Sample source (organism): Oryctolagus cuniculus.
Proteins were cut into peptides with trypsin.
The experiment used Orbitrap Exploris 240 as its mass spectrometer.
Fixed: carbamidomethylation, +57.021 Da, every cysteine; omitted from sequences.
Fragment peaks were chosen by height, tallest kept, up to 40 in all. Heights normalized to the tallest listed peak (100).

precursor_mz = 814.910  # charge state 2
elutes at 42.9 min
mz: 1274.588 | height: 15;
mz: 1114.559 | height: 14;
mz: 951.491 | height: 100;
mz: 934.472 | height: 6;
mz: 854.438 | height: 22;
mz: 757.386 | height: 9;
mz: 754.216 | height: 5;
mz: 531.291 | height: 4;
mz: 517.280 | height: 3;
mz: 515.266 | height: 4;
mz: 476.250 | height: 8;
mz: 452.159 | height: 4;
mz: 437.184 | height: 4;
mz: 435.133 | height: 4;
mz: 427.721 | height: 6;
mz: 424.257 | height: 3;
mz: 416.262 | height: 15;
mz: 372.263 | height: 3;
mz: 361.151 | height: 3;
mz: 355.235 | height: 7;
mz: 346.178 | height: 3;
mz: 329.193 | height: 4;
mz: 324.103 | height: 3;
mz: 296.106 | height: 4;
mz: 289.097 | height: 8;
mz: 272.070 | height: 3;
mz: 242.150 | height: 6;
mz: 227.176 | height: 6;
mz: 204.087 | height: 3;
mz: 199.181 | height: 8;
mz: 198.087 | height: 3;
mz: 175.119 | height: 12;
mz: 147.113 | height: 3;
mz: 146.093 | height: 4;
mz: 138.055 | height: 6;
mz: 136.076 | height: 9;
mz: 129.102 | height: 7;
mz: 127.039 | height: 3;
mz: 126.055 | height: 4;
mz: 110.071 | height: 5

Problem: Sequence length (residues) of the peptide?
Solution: Its length is 14 residues.

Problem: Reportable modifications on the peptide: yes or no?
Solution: Modifications to report: none.

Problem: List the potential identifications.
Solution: LLQCYPPPEDAAVR 0.99

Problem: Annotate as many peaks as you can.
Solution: imm(Y) at 136.08; y1 at 175.12; a2 at 199.18; b2 at 227.18; internal LQ at 242.15; internal QC at 289.10; internal CY-CO at 296.11; internal CY at 324.10; b3 at 355.24; y4 at 416.26; y8 2+ at 427.72; internal QCY at 452.16; y9 2+ at 476.25; b4 at 515.27; y5 at 531.29; y7 at 757.39; y8 at 854.44; y9-NH3 at 934.47; y9 at 951.49; y10 at 1114.56; y11 at 1274.59

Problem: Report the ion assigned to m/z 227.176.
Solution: The ion at m/z 227.176 is b2, corresponding to the first 2 residues (LL), charge 1+.

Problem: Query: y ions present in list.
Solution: y1, y4, y5, y7, y8, y9, y10 and y11.

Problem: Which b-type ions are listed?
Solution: b2, b3 and b4.